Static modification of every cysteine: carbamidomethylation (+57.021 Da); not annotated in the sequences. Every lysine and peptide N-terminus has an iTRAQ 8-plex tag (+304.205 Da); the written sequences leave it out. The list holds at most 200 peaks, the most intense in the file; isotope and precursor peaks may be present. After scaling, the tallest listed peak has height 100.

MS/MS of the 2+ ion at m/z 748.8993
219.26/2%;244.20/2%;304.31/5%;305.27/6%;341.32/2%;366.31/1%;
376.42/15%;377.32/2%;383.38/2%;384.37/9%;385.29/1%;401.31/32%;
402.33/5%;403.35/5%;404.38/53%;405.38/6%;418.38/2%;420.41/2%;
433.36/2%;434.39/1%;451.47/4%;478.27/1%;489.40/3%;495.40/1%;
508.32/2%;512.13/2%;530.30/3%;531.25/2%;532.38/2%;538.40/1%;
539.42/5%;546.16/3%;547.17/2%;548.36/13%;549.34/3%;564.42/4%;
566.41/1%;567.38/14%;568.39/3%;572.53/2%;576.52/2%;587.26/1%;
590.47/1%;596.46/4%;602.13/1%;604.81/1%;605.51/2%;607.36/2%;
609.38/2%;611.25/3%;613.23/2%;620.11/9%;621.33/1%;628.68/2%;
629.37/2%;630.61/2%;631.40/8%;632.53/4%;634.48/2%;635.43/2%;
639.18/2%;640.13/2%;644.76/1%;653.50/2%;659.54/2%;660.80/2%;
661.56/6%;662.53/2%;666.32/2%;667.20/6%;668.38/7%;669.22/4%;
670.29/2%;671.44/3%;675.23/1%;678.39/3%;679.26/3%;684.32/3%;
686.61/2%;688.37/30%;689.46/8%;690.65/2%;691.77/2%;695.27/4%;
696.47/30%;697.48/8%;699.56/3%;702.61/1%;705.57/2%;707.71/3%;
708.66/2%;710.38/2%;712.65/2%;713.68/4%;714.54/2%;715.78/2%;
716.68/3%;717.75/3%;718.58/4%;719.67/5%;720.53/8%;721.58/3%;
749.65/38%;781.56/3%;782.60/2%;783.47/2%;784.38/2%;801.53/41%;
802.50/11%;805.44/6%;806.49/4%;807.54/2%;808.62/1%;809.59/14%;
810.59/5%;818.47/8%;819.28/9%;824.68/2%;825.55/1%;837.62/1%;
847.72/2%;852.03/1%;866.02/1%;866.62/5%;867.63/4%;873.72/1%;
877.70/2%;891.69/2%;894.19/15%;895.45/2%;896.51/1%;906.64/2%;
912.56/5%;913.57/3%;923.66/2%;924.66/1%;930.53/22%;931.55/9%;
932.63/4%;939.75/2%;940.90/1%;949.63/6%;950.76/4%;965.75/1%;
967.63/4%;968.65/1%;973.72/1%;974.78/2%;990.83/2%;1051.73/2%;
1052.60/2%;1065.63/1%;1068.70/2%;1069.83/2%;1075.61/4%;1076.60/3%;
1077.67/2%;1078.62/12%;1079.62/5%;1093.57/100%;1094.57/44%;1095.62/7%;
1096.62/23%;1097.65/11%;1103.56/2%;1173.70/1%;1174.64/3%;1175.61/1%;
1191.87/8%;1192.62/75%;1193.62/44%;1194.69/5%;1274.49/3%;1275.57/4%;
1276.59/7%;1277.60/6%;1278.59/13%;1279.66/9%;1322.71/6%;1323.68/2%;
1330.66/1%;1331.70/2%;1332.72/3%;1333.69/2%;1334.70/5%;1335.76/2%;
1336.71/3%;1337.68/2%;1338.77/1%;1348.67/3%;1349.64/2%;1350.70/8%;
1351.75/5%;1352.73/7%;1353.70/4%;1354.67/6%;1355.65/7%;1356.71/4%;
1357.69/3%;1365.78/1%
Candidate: VYELGTEPER
How sure: 0.99
Other possibilities: -
Monoisotopic mass: 1495.7825 Da
Explained intensity: 48%
Residues whose order the peaks leave open: none
Interpreted peaks:
ion	m/z
y2 +ER	304.31
y3 +P	401.31
y4 +E	530.30
y5 +T	631.40
y6 +G	688.37
y7 +L	801.53
y8 +E	930.53
y9 +Y	1093.57
b1 +V	404.38
b2 +Y	567.38
b3 +E	696.47
b4 +L	809.59
b5 +G	866.62
b6 +T	967.63
b7 +E	1096.62
b9 +PE	1322.71
y7-H2O	783.47
y8-H2O	912.56
y9-H2O	1075.61
b3-H2O	678.39
b6-H2O	949.63
b7-H2O	1078.62
a1	376.42
a2	539.42
a3	668.38
a4	781.56
y3 13C	402.33
b1 13C	405.38
b2 13C	568.39
y5 13C	632.53
y6 13C	689.46
b3 13C	697.48
y7 13C	802.50
b4 13C	810.59
b5 13C	867.63
y8 13C	931.55
b6-H2O 13C	950.76
b6 13C	968.65
b7-H2O 13C	1079.62
y9 13C	1094.57
b7 13C	1097.65
b9 13C	1323.68

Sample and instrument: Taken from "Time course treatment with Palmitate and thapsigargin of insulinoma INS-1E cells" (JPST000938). This sample is of Rattus rattus origin. Sample conditions: material: INS-1E insulinoma cells; strain: INS-1E. The peptides result from digestion with trypsin. Fragmentation was carried out by CID, with LTQ Orbitrap Velos as the instrument. The fragment scans are low resolution (about ±0.5 m/z).